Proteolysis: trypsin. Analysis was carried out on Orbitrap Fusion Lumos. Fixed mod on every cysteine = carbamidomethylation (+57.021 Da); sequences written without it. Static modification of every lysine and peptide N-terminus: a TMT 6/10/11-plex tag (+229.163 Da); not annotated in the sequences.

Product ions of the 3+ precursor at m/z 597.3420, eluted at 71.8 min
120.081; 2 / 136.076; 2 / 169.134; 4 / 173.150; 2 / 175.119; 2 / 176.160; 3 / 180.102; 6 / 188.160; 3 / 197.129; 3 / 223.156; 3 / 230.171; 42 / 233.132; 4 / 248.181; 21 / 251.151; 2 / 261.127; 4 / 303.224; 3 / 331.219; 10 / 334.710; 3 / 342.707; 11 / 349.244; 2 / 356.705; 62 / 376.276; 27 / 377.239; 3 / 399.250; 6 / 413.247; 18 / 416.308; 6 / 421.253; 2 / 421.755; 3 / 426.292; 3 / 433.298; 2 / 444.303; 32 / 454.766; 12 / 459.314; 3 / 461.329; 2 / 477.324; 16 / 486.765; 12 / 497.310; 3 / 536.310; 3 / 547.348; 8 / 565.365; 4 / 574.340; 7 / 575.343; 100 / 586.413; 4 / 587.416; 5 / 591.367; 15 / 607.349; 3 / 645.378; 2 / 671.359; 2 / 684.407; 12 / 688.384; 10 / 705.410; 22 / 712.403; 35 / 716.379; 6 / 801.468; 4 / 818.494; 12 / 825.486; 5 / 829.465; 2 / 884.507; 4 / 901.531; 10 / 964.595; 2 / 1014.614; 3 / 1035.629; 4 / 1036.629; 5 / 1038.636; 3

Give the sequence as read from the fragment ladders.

The uncharged mass of the precursor at m/z 597.3420 (3+) is 1789.004 Da.

We read the y series from the C-terminus, starting from water plus a proton (19.018):
y1 376.276: +357.258 = K(+229.16)
y2 477.324: +101.048 = T
y3 591.367: +114.043 = N
y4 705.410: +114.043 = N
y5 818.494: +113.084 = L/I
MH+ - last y ion: 971.52 = a gap, left open

Reading from the N-terminal end, the b series starts at a proton (1.007):
b1 331.219: +330.212 = T with the terminal +229.16
b2 444.303: +113.084 = L/I
b3 575.343: +131.040 = M
b4 712.403: +137.060 = H
b5 825.486: +113.083 = L/I

Joining the ladders at b 825.486 and y 818.494: 147.04 = M(+15.99)

Sequence matched: TIMHLM[+15.9949]INNTK (theoretical mass 1789.000 Da). These steps cannot tell L from I.

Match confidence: secure, 99%
Peak labels:
575.343: b3+
356.705: b4++
230.171: intact tag
712.403: b4+
444.303: b2+
376.276: y1+
705.410: y4+
413.247: b5++
477.324: y2+
591.367: y3+
684.407: a4+
486.765: b6++
818.494: y5+
688.384: y4-NH3+
901.531: y6-CH4SO+
331.219: b1+
547.348: a3+
574.340: y3-NH3+
416.308: a2+
825.486: b5+
261.127: int. LM[+15.9949]
801.468: y5-NH3+
233.132: int. LM[+15.9949]-CO
223.156: int. HL-CO
426.292: b2-H2O+
303.224: a1+
459.314: y2-H2O+
1014.614: y7-CH4SO+
251.151: int. HL